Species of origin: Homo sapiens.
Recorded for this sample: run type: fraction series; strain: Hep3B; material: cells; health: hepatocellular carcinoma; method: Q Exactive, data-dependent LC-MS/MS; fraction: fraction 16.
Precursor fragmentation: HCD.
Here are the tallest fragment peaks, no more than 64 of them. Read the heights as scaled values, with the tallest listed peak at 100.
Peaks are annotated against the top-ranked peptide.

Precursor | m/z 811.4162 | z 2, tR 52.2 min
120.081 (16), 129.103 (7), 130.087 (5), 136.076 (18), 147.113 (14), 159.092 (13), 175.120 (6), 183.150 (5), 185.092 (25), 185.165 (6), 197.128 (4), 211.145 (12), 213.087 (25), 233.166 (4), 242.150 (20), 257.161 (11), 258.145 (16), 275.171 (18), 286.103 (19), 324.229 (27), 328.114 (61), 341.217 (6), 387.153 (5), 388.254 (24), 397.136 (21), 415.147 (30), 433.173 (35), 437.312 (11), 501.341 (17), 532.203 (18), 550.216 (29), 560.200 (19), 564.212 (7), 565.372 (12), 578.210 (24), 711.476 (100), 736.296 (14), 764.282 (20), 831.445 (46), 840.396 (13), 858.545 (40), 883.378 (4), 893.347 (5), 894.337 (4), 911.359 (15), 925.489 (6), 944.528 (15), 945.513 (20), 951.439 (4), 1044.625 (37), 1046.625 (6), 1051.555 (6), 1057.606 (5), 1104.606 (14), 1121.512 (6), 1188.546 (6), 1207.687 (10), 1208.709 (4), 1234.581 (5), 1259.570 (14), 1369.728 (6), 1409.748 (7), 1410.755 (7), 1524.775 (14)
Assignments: 711.476 -> y6; 328.114 -> b3; 858.545 -> y7; 1044.625 -> y8; 415.147 -> b4; 550.216 -> a5; 324.229 -> int(PLL); 213.087 -> b2; 185.092 -> a2; 388.254 -> y3; 578.210 -> b5; 397.136 -> b4-H2O; 242.150 -> int(LQ); 764.282 -> b6; 560.200 -> b5-H2O; 275.171 -> y2; 136.076 -> imm(Y); 501.341 -> y4; 258.145 -> y2-NH3; 120.081 -> imm(F); 911.359 -> b7; 736.296 -> a6; 1524.775 -> y12; 147.113 -> y1; 159.092 -> imm(W); 211.145 -> int(PL); 565.372 -> int(PLLLQ); 437.312 -> int(PLLL); 257.161 -> y2-H2O; 1207.687 -> y9; 129.103 -> y1-H2O; 1410.755 -> y11 iso1; 1409.748 -> y11; 130.087 -> y1-NH3; 183.150 -> int(PL-CO); 1234.581 -> b10; 387.153 -> a4; 893.347 -> b7-H2O
Possible identities:
- PDDSYWFPLLLQK (prob. 99%)
Mass error: -0.6 ppm | Explained intensity: 73% | Cleavages seen: 11 of 12 | Measured neutral mass: 1620.818 Da